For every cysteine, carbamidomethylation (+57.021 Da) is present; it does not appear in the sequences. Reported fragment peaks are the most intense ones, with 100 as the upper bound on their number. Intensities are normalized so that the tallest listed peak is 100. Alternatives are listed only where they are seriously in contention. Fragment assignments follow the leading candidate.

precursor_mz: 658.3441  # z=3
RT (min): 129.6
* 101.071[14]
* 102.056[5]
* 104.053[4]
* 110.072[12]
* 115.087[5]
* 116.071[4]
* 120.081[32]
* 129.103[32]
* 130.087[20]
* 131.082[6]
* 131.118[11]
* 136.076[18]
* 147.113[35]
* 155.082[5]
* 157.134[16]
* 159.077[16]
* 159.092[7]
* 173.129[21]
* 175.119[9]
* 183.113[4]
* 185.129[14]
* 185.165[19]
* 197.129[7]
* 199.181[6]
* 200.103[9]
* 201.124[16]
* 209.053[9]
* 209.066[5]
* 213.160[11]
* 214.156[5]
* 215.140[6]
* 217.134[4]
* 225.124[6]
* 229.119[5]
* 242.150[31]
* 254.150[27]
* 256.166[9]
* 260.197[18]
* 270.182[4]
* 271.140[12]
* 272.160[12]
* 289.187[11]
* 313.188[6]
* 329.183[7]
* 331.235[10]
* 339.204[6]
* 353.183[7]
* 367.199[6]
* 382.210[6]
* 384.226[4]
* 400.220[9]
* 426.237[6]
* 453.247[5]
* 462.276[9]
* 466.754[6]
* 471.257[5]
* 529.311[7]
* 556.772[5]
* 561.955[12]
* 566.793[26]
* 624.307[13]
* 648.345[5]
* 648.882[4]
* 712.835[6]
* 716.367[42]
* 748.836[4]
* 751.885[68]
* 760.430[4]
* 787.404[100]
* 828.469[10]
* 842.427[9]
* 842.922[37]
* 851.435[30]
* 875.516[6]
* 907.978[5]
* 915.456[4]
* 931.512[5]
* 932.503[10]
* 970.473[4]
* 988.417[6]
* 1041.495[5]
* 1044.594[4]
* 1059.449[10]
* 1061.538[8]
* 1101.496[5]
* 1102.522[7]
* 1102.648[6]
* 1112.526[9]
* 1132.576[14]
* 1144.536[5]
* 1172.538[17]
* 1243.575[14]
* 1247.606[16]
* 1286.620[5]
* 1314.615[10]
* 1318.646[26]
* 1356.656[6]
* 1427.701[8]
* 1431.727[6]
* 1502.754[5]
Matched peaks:
y1 +K: 147.113
y2 +L: 260.197
y3 +A: 331.235
y4 +M: 462.276
y6 +GE: 648.345
y8 +QR: 932.503
y8^2: 466.754
y9 +E: 1061.538
y10 +A: 1132.576
y10^2: 566.793
y11 +D: 1247.606
y11^2: 624.307
y12 +A: 1318.646
y13 +I: 1431.727
y13^2: 716.367
y14 +A: 1502.754
y14^2: 751.885
y15^2 +A: 787.404
y16^2 +Q: 851.435
y17^2 +L: 907.978
b2 +AS: 159.077
b3 +L: 272.160
b4 +Q: 400.220
b5 +A: 471.257
y1-18: 129.103
y1-17: 130.087
y16-18^2: 842.427
y16-17^2: 842.922
b3-18: 254.150
b4-18: 382.210
b5-18: 453.247
a2: 131.082
AI-28 internal: 157.134
SL-28 internal: 173.129
SL-18 internal: 183.113
AI internal: 185.129
QA internal: 200.103
SL internal: 201.124
LQ-28 internal: 214.156
LQ internal: 242.150
AAI internal: 256.166
QAA internal: 271.140
LQA internal: 313.188
SLQ internal: 329.183
LQAA internal: 384.226
imm(Q): 101.071
imm(E): 102.056
imm(M): 104.053
Candidate: ASLQAAIADAEQRGEMALK (confidence 99%)
Modifications: none
Theoretical neutral mass: 1972.0048 Da
Mass error: +2.9 ppm
Cleavages seen: 15 of 18
Source protein: Keratin, type II cytoskeletal 6C (KRT6C, P48668)
Taxon: Homo sapiens
Residues whose order the peaks leave open: A1-S2, Q12-R13, G14-E15

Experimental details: The sample was prepared from Homo sapiens. Experimental condition: material: stimulated saliva; extract: LysC and trypsin digest; method: nano-LC C18 reversed phase, Q Exactive HF, top12 DDA HCD. Peptide fragmentation: HCD.